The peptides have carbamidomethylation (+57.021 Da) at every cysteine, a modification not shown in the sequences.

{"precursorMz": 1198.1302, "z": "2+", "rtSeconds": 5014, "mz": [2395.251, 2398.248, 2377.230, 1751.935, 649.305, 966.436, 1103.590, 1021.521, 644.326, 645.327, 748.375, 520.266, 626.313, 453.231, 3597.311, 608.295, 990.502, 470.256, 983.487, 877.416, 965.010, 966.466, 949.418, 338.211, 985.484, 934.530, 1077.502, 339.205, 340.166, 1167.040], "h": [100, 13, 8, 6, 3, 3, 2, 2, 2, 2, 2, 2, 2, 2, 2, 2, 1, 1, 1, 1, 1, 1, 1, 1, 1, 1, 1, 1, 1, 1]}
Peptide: QLIDSSPNQPLVILEVESGASAK 90%
Modified residues: none
Monoisotopic mass: 2394.2642 Da
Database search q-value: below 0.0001
Measured neutral mass: 2394.246 Da
Order taken from the database: Q1-D4, P7-V12, S18-K23
Peak identities: 520.266: y6; 649.305: y7 +E; 748.375: y8 +V; 877.416: y9 +E; 990.502: y10 +L; 1103.590: y11 +I; 1751.935: y17; 470.256: b4; 644.326: b6 +SS; 453.231: b4-NH3; 626.313: b6-H2O; 966.436: b9-NH3; 2395.251: prec

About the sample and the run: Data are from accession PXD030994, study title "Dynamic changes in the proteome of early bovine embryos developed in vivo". Biological source: Bos taurus. Sample details: strain: Holstein (donor dams); material: pooled embryos; setting: developed in vivo; time: blastocyst. Digestion enzyme: trypsin. The measurements were made on timsTOF Pro.